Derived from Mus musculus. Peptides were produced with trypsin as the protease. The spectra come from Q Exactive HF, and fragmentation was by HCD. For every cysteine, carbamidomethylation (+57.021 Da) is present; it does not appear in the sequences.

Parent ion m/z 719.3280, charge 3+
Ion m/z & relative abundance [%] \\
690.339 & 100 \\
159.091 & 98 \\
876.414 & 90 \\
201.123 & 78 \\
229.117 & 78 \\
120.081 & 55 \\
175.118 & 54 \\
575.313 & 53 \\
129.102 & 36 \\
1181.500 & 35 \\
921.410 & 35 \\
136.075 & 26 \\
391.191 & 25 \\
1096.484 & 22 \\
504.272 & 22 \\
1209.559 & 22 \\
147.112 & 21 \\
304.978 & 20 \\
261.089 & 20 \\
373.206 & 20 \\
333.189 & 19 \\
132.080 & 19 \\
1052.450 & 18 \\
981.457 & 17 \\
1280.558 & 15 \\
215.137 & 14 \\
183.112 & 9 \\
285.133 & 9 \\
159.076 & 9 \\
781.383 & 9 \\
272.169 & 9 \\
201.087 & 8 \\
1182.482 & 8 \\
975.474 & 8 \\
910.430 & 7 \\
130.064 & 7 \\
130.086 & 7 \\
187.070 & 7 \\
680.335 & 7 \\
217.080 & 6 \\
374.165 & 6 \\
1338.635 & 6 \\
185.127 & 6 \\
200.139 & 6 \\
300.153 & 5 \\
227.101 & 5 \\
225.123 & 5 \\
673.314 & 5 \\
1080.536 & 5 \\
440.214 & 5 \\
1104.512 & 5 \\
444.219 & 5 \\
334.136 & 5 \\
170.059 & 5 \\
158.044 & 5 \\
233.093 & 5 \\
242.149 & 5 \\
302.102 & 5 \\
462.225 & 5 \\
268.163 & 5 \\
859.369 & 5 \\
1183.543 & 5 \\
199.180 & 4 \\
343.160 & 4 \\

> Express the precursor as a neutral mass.
2154.962 Da. Working: subtract the proton mass 1.00728 from the m/z, then multiply by 3.

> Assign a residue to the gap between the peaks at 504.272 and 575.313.
For a gap of 71.041, the match is alanine (A), with residue mass 71.037.

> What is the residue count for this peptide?
The peptide has 18 residues.

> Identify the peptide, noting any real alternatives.
* KAEQMFGEMEVWN[Deamidated]AISER [0.99]

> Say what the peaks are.
175.118 y1; 391.191 y3; 504.272 y4; 575.313 y5; 690.339 y6; 876.414 y7; 200.139 b2; 921.410 b8; 1052.450 b9; 1181.500 b10; 1280.558 b11; 374.165 y3-NH3; 673.314 y6-NH3; 183.112 b2-NH3; 440.214 b4-NH3; 159.076 GE-CO internal; 185.127 AI internal; 187.070 GE internal; 201.087 AE internal; 201.123 IS internal; 217.080 SE internal; 229.117 EV internal; 233.093 EM-CO internal; 261.089 EM internal; 300.153 N[Deamidated]AI internal; 334.136 FGE internal; 120.081 immonium F; 159.091 immonium W

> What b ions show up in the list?
b2, b8, b9, b10 and b11.